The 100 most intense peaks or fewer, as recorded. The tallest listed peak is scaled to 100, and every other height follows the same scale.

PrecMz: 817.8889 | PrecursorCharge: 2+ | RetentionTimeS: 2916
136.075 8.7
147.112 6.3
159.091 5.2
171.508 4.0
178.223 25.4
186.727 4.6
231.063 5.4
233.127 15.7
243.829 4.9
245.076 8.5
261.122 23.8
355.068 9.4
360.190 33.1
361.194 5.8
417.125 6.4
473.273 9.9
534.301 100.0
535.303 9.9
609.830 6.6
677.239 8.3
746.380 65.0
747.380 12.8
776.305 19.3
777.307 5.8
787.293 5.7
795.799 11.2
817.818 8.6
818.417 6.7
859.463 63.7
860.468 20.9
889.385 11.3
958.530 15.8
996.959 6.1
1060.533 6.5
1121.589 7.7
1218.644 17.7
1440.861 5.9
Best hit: GDEDPYVLPDPVYR - 90%
Intensity explained: 80%
Bonds covered: 6 of 13
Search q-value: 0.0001
Taxon: Mycolicibacterium smegmatis
Assigned peaks: y4 at 534.30, y6 at 746.38, y7 at 859.46, PYV internal at 360.19, PY internal at 261.12, y7 13C at 860.47, b7 at 776.31, y10 at 1218.64, y8 at 958.53, PY-CO internal at 233.13, y6 13C at 747.38, b8 at 889.39, PYVL internal at 473.27, y4 13C at 535.30, Imm-Y at 136.08, DE internal at 245.08, b6 at 677.24, y9 at 1121.59, y10^2 at 609.83, b4 at 417.13, PYV internal 13C at 361.19, b7 13C at 777.31

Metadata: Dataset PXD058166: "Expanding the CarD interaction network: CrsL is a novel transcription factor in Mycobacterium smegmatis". Organism: Mycolicibacterium smegmatis. Sample details: material: cells; genotype: ApeB-FLAG; treatment: anhydrotetracycline induction; dose: 10 ng/mL anhydrotetracycline; time: stationary phase (24 h); medium: Middlebrook 7H9 with 0.2% glycerol and 0.05% Tween 80; extract: anti-FLAG immunoprecipitation eluate. Digestion protease: trypsin. The measurements used Orbitrap Fusion Lumos as the mass spectrometer and HCD for fragmentation.